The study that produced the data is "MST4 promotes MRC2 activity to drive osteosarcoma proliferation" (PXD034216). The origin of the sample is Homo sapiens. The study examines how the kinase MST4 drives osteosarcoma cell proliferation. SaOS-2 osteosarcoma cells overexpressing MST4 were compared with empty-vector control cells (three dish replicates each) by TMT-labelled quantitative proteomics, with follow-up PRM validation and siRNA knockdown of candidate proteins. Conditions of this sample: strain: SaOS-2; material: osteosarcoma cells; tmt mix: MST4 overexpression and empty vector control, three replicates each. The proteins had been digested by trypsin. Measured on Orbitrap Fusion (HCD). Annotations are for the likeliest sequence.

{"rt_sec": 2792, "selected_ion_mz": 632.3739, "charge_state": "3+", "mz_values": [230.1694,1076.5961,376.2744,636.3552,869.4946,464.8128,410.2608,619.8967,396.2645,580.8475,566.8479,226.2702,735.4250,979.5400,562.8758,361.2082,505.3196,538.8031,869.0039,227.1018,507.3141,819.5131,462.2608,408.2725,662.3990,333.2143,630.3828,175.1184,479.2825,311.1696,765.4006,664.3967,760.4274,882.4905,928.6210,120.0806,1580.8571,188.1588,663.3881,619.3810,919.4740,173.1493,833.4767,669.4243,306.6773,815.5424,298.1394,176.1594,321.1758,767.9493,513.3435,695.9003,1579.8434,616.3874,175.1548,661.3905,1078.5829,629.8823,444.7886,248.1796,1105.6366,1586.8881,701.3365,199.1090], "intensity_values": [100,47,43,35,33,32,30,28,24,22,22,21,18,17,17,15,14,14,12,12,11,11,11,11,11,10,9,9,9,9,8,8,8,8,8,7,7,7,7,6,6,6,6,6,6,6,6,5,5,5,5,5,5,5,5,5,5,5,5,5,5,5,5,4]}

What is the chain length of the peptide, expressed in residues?
It has 10 residues.

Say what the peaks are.
  376.2744 y1
  505.3196 y2
  636.3552 y3
  735.4250 y4
  882.4905 y5
  979.5400 y6
  1076.5961 y7
  538.8031 y7²⁺
  767.9493 y9²⁺
  361.2082 b1
  462.2608 b2
  819.5131 b3
  410.2608 b3²⁺
  507.3141 b5²⁺
  580.8475 b6²⁺
  630.3828 b7²⁺
  695.9003 b8²⁺
  760.4274 b9²⁺
  333.2143 a1
  120.0806 immonium F
  230.1694 whole tag

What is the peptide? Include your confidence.
1. [TMT6plex]-MTK[TMT6plex]PPFVMEK[TMT6plex] [99%]